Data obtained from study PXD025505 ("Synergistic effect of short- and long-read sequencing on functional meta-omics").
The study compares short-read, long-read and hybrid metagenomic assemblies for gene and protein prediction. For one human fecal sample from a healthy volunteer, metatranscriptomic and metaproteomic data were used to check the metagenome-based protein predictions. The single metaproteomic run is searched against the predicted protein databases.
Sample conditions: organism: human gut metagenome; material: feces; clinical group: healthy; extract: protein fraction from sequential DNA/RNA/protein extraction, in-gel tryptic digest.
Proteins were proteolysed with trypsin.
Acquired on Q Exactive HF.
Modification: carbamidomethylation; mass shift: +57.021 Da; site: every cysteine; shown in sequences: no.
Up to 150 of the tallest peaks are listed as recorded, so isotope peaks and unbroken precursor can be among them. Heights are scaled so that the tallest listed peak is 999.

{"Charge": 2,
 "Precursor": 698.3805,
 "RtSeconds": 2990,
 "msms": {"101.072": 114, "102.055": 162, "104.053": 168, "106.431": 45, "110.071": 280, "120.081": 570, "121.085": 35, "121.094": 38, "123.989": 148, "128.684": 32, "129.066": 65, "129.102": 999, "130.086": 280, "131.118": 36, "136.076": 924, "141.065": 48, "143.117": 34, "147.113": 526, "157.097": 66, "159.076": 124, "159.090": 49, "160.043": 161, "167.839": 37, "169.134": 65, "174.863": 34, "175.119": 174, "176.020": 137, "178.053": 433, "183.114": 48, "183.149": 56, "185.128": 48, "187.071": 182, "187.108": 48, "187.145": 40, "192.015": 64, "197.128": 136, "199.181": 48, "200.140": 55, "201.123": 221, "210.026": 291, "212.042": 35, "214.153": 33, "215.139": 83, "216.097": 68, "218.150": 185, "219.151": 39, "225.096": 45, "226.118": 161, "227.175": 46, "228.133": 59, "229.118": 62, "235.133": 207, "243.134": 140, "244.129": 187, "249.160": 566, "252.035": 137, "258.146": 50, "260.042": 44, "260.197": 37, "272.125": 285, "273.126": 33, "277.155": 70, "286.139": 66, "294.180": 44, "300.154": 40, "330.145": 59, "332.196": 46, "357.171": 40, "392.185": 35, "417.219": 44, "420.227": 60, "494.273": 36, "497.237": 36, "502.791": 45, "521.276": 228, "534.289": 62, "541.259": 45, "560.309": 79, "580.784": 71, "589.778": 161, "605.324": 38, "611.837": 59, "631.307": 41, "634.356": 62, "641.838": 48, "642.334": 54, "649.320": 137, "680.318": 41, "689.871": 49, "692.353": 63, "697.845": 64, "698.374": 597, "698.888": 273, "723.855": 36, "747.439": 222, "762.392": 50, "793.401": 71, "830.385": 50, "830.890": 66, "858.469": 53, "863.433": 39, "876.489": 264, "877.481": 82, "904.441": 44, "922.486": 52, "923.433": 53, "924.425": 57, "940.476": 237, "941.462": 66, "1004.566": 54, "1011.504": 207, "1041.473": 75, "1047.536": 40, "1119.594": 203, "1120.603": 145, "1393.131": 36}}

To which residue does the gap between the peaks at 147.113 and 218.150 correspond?
A difference of 71.037 is observed; it matches alanine (A), residue mass 71.037.

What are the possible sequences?
LYDKELITMAAK
Confidence: confident, 99%

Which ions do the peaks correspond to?
ion	m/z
immonium E	102.055
immonium M	104.053
y1-18	129.102
y1-17	130.086
immonium Y	136.076
y1	147.113
y2-18	200.140
y2-17	201.123
y2	218.150
y2 13C	219.151
a2	249.160
b2	277.155
b3	392.185
int(ITMA)	417.219
y4	420.227
y9-17^2+	494.273
y9^2+	502.791
y5	521.276
y10^2+	560.309
b5-18	631.307
y6	634.356
y11^2+	641.838
y11^2+ 13C	642.334
b5	649.320
parent-17^2+	689.871
y7	747.439
b6	762.392
b7-17	858.469
y8	876.489
y9	1004.566
y10	1119.594
y10 13C	1120.603

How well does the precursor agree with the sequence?
We calculate m/z 698.3812, so the error is -1.1 ppm.

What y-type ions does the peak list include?
y1, y2, y4, y5, y6, y7, y8, y9, y10 and y11.

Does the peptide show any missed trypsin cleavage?
1 (after K4).